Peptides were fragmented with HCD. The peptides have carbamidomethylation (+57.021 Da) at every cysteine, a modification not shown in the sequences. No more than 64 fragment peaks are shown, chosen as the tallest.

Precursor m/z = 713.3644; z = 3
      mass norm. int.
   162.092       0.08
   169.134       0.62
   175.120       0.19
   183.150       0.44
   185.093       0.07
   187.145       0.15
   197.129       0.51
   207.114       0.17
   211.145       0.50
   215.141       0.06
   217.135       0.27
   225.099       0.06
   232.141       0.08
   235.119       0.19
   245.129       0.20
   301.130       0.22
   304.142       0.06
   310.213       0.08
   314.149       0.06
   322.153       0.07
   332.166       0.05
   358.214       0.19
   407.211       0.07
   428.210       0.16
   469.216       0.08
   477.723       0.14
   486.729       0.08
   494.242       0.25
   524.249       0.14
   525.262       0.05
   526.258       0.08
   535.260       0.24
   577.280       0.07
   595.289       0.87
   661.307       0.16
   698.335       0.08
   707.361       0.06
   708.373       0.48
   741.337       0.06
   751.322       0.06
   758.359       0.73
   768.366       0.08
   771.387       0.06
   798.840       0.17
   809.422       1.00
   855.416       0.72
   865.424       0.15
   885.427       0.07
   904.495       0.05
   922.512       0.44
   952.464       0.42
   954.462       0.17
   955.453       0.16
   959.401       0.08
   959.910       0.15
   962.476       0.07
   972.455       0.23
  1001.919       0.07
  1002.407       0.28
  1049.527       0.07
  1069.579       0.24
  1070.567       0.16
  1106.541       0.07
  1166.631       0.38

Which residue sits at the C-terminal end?
R, that is, arginine.

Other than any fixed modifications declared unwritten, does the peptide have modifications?
No, nothing to report.

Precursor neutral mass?
The expression (m/z − 1.00728) × 3 evaluates to 2137.071 Da.

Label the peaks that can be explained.
175.12  y1 +R
407.21  y3 +MT
494.24  y4 +S
595.29  y5 +T
708.37  y6 +I
809.42  y7 +T
922.51  y8 +L
1069.58  y9 +F
1166.63  y10 +P
771.39  b6
885.43  b7 +N
972.46  b8 +S
486.73  b8^2
535.26  b9^2 +P
577.28  y5-H2O
904.50  y8-H2O
211.15  b2-NH3
954.46  b8-H2O
477.72  b8-H2O^2
526.26  b9-H2O^2
707.36  precursor-H2O^3
185.09  int(SP)
187.15  int(LT-CO)
197.13  int(LT-H2O)
215.14  int(LT)
217.14  int(PF-CO)
245.13  int(PF)
301.13  int(HY)
358.21  int(PFL)

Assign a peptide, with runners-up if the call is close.
  KVHYENNSPFLTITSMTR | 99%

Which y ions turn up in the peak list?
y1, y3, y4, y5, y6, y7, y8, y9 and y10.

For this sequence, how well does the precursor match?
theoretical_mz=713.3615; error=+4.1 ppm.

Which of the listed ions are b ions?
b6, b7, b8 and b9.